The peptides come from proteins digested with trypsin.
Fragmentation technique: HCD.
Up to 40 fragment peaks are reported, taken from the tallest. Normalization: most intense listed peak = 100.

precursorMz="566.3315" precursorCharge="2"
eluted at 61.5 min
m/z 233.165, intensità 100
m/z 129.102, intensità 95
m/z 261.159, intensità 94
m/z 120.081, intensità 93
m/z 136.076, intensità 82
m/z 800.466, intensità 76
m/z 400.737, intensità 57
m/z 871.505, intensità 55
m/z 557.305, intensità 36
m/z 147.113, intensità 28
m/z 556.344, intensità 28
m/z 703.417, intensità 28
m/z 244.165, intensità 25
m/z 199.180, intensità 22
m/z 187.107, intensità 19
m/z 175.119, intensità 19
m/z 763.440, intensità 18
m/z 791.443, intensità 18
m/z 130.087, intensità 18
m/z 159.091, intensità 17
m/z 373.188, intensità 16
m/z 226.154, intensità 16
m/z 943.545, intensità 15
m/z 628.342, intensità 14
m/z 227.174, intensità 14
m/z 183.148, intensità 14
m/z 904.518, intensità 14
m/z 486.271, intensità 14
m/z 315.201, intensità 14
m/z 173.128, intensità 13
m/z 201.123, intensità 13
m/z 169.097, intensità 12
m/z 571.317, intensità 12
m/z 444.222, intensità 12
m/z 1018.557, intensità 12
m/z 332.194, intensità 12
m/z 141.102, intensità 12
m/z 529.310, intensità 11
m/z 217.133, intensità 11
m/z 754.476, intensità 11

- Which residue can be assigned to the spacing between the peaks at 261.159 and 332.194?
  The gap amounts to 71.035; the matching residue is alanine (A) at residue mass 71.037.

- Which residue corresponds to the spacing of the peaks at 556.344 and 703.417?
  The difference is 147.073, which corresponds to phenylalanine (F), residue mass 147.068.

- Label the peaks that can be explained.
  y1: 147.113
y2: 244.165
y3: 315.201
y6: 556.344
y7: 703.417
y8: 800.466
y8²⁺: 400.737
y9: 871.505
y10: 1018.557
b2: 261.159
b3: 332.194
y1-H2O: 129.102
y1-NH3: 130.087
y2-H2O: 226.154
a2: 233.165
int. AP-CO: 141.102
int. AP: 169.097
int. APFG: 373.188
int. PFGAI: 486.271
int. PFGAIA: 557.305
F immonium: 120.081

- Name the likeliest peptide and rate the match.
  IFAPFGAIAPK
Estimated confidence: 0.99

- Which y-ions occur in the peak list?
  y1, y2, y3, y6, y7, y8, y9 and y10.

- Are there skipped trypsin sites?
  No site was missed.

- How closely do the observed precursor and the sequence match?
  The computed m/z is 566.3317; the error is therefore -0.3 ppm.

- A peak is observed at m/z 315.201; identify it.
  Peak m/z 315.201 -> y3: the last 3 residues (APK), charge 1+.